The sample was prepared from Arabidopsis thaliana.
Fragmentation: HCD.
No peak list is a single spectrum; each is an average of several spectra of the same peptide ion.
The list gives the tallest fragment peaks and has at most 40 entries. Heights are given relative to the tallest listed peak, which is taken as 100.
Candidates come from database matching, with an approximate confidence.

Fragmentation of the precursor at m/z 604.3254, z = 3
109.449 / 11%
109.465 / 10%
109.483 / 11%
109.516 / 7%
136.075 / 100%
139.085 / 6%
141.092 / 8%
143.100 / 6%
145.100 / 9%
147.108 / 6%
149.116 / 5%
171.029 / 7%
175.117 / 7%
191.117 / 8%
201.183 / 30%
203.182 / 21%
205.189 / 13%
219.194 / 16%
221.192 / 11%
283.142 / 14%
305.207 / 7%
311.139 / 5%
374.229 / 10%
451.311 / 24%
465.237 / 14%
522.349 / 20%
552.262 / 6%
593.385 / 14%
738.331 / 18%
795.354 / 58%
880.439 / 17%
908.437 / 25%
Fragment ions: 451.31 -> y1 | 522.35 -> y2 | 593.39 -> y3 | 465.24 -> b1 | 552.26 -> b2 | 738.33 -> b4 | 795.35 -> b5 | 908.44 -> b6 | 880.44 -> a6 | 283.14 -> int(YF-CO) | 311.14 -> int(YF) | 136.08 -> imm Y | 305.21 -> cleaved tag
Ranked matches:
#1 (itraq8)-C(cam)SGEGIYFAAK(itraq8) | 99%
Modified residues: an iTRAQ 8-plex tag on the N-terminus, carbamidomethylation on C1 and an iTRAQ 8-plex tag on K11; Formula: C67[13C]14H127N19[15N]2O23S; Calculated monoisotopic mass: 1809.9545 Da